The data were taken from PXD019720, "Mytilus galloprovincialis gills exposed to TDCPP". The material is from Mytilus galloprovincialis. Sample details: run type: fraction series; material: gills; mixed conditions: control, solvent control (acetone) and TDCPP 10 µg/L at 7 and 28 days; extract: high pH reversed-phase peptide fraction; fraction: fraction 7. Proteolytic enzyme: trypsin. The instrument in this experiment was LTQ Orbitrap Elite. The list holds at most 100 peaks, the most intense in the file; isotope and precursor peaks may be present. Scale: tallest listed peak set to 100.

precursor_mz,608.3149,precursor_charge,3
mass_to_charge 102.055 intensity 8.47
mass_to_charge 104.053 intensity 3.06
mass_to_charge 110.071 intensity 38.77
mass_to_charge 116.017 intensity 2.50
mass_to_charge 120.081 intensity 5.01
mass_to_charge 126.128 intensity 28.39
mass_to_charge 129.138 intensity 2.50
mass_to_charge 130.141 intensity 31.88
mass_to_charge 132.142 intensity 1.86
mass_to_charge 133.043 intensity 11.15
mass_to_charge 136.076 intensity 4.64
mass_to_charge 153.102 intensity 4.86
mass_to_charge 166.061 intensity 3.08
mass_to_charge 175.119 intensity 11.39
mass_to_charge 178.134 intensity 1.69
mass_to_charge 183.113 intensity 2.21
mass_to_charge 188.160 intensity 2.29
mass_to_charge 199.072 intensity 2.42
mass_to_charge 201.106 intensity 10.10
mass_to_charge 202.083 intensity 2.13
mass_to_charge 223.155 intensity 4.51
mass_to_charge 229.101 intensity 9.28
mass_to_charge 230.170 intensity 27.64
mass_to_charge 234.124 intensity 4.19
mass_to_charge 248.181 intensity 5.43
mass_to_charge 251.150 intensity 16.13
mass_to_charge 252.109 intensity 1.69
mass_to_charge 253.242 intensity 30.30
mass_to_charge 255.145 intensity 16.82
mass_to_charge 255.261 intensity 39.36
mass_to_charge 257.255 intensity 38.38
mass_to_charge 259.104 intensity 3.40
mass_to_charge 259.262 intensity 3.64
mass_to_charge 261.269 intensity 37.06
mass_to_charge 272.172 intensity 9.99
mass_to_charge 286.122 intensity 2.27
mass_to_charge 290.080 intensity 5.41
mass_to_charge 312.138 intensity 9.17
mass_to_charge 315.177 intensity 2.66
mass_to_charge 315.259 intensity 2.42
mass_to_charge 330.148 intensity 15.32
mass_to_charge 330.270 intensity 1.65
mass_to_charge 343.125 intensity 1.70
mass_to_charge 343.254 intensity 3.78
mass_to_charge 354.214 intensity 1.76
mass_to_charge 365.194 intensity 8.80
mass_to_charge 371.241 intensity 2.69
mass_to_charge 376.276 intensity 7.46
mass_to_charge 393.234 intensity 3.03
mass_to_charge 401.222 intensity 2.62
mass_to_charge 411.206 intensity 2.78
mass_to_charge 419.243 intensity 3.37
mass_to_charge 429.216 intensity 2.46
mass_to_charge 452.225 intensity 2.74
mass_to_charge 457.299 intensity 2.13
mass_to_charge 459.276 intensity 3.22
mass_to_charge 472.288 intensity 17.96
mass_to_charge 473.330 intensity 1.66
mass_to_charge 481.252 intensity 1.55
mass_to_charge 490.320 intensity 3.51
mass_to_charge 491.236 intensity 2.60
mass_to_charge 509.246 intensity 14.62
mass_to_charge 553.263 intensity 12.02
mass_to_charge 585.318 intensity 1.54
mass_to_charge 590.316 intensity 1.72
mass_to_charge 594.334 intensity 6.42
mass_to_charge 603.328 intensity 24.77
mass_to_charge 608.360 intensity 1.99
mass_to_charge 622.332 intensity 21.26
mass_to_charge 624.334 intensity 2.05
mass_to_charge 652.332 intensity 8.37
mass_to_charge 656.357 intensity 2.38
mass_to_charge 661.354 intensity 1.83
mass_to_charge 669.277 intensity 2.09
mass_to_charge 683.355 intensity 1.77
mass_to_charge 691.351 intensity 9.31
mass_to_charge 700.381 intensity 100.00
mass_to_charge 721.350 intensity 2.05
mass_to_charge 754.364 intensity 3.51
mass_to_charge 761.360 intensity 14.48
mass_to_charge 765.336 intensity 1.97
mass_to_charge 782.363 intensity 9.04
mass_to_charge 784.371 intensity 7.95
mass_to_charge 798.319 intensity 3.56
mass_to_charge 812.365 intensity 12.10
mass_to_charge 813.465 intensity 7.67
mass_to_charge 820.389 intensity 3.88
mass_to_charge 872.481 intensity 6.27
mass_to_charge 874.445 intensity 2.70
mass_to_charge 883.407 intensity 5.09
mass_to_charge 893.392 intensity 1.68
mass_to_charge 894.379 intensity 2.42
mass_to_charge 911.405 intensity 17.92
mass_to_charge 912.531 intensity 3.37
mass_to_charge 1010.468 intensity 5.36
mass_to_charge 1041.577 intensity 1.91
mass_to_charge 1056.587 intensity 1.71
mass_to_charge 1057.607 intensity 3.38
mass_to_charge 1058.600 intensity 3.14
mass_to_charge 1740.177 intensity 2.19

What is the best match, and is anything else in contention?
LHNSGLC(cam)EVIPMTVPR, 0.99

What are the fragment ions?
  700.381 y6
  110.071 imm H
  130.141 reporter ion
  126.128 reporter ion
  603.328 y5
  622.332 b6
  472.288 y4
  911.405 b8
  255.145 y2-NH3
  251.150 b2
  330.148 int. PMT
  509.246 b5
  175.119 y1
  133.043 imm C(cam)
  201.106 int. PM-CO
  272.172 y2
  229.101 int. PM
  312.138 int. PMT-H2O
  782.363 b7
  365.194 b3
  102.055 imm E
  813.465 y7
  594.334 a6
  290.080 int. C(cam)E
  1010.468 b9
  883.407 a8
  223.155 a2
  754.364 a7
  259.104 int. NSG
  912.531 y8
  104.053 imm M
  452.225 b4
  371.241 y3
  491.236 b5-H2O
  129.138 reporter ion
  429.216 int. PMTV
  894.379 b8-NH3
  202.083 int. NS
  765.336 b7-NH3
  1041.577 y9
  683.355 y6-NH3
  354.214 y3-NH3
  252.109 int. HN
  893.392 b8-H2O
  481.252 a5
  585.318 y5-H2O